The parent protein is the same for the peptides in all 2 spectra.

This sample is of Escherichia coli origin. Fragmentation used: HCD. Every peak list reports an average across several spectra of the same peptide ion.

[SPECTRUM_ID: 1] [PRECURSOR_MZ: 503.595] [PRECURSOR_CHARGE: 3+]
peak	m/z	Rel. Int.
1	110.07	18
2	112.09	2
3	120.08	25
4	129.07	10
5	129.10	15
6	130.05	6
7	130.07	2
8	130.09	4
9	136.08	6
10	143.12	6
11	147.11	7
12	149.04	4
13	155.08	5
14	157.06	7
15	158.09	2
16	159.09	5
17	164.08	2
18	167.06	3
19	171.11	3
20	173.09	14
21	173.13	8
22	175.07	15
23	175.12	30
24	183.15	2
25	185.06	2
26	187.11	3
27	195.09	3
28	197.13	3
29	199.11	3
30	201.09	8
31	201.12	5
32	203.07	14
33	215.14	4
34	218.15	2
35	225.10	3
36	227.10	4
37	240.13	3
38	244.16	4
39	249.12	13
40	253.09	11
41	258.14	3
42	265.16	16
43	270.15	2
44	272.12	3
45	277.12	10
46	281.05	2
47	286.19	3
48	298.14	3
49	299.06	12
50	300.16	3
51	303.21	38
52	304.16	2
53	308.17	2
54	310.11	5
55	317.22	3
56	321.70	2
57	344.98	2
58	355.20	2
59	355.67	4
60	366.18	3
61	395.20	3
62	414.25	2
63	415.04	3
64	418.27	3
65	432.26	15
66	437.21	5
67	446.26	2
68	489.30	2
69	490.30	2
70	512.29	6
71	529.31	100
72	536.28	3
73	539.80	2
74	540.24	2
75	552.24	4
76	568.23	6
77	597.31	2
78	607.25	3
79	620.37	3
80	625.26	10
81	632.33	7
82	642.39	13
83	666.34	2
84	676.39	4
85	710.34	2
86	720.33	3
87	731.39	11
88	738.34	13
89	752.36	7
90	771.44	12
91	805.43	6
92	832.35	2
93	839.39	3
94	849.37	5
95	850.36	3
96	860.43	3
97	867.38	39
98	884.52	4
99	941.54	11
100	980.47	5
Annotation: 175.12 y1 +R | 303.21 y2 +K | 432.26 y3 +E | 529.31 y4 +P | 265.16 y4++ | 642.39 y5 +L | 321.70 y5++ | 771.44 y6 +E | 884.52 y7 +I | 941.54 y8 +G | 539.80 y9++ +H | 597.31 y10++ +D | 203.07 b2 +N[+0.9840]S | 568.23 b5 +LDH | 625.26 b6 +G | 738.34 b7 +I | 867.38 b8 +E | 980.47 b9 +L | 158.09 y1-NH3 | 286.19 y2-NH3 | 414.25 y3-H2O | 512.29 y4-NH3 | 185.06 b2-H2O | 298.14 b3-H2O | 607.25 b6-H2O | 720.33 b7-H2O | 849.37 b8-H2O | 850.36 b8-NH3 | 175.07 a2 | 540.24 a5 | 710.34 a7 | 839.39 a8 | 143.12 internal GI-CO | 171.11 internal GI | 173.13 internal SL-CO | 195.09 internal HG | 199.11 internal PE-CO | 201.12 internal SL | 225.10 internal DH-CO | 227.10 internal PE | 240.13 internal EK-H2O | 253.09 internal DH | 258.14 internal EK | 300.16 internal GIE | 308.17 internal HGI | 310.11 internal DHG | 355.20 internal PEK | 366.18 internal LDH | 437.21 internal HGIE | 110.07 imm. H | 112.09 imm. R-NH3
Call: N[+0.9840]SLDHGIELPEKR (99%)

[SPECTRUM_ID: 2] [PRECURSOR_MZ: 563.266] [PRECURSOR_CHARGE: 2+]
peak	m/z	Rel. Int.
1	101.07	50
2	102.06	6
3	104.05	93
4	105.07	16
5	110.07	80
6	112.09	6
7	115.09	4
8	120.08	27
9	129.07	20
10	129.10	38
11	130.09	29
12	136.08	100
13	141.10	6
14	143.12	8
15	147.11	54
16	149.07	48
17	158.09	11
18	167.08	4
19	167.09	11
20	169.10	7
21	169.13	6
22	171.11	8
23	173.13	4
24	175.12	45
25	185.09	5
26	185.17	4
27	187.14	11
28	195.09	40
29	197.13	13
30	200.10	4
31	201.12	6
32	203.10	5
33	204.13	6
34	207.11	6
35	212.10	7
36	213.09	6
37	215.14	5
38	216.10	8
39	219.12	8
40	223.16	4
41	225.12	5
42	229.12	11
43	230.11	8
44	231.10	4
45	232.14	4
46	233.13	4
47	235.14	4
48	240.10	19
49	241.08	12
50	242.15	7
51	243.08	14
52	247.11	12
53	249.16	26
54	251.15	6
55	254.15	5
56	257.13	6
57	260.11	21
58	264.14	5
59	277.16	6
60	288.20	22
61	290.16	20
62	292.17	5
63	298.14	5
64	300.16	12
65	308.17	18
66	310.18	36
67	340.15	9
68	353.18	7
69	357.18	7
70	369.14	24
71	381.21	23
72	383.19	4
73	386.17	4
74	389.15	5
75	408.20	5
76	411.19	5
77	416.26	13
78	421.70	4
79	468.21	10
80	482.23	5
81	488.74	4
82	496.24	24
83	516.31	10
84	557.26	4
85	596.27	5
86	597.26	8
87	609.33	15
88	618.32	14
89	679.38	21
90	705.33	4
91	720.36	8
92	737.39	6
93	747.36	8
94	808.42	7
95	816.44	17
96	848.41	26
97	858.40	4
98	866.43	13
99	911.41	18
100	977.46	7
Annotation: 147.11 y1 +K | 310.18 y2 +Y | 381.21 y3 +A | 496.24 y4 +D | 609.33 y5 +L | 737.39 y6 +Q | 866.43 y7 +E | 260.11 b2 +MQ | 389.15 b3 +E | 129.10 y1-H2O | 130.09 y1-NH3 | 292.17 y2-H2O | 720.36 y6-NH3 | 848.41 y7-H2O | 977.46 y8-NH3 | 488.74 y8-H2O++ | 243.08 b2-NH3 | 300.16 internal LDA | 357.18 internal QLD | 386.17 internal QEQ | 101.07 imm. Q | 102.06 imm. E | 104.05 imm. M | 136.08 imm. Y
Call: MQEQLDAYK (99%)

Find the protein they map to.
Chemotaxis protein CheA (cheA, P07363).

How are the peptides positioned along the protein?
MQEQLDAYK (98-106), NSLDHGIELPEKR (380-392).

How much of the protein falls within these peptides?
In residues: 22 of 654, or 3%.